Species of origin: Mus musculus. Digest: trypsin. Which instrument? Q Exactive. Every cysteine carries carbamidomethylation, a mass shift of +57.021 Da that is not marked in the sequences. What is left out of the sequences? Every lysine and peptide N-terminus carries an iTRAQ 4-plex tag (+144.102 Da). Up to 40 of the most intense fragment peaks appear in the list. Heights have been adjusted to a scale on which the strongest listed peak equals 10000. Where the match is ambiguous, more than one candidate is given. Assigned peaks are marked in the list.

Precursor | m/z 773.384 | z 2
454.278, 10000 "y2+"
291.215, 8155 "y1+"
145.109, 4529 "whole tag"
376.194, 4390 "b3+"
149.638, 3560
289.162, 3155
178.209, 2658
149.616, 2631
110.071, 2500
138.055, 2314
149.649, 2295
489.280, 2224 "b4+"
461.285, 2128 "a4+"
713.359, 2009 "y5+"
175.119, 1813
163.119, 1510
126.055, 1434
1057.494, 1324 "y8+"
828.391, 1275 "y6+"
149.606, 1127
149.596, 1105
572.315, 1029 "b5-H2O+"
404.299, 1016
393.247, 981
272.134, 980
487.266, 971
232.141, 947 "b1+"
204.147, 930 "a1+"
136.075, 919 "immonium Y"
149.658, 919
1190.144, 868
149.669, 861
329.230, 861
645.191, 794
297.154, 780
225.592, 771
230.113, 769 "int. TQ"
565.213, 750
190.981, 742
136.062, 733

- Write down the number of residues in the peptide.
  Number of residues: 12.

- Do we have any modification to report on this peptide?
  No, there is none to report.

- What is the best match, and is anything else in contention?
  SSGLTQDSGDYK
Reliability: 0.98

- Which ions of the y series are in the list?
  y1, y2, y5, y6 and y8.

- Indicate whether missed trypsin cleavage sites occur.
  None present.